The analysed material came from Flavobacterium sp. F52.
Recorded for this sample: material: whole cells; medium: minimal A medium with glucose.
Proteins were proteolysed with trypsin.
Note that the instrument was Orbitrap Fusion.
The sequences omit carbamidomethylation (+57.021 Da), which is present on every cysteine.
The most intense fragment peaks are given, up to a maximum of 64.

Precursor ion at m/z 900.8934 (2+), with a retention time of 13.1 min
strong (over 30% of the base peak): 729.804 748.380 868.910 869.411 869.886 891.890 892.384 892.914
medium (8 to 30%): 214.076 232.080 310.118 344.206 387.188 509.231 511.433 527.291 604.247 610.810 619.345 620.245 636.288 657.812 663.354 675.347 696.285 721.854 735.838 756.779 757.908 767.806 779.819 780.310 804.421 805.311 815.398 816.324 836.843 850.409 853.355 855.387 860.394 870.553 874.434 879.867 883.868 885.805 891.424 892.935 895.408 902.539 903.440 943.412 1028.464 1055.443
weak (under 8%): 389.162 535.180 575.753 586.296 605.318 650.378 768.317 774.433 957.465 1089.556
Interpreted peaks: 780.31 is y7, 779.82 is y14 2+, 836.84 is y15 2+ +N, 675.35 is b6, 874.43 is b8 +AQ, 586.30 is b5-H2O, 957.47 is b9-CH4SO, 891.89 is parent-H2O 2+, 892.38 is parent-NH3 2+
Candidate: KNTPYAAQM[Oxidation]AAEDCSK, fairly confident
Precursor mass error: -5.3 ppm
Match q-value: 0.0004
Source protein: Small ribosomal subunit protein uS11 (rpsK, A0AA94JR53)
Location: 55-70
Observed mass: 1799.772 Da
Residues whose order the peaks leave open: T3-A6, A7-Q8, A10-K16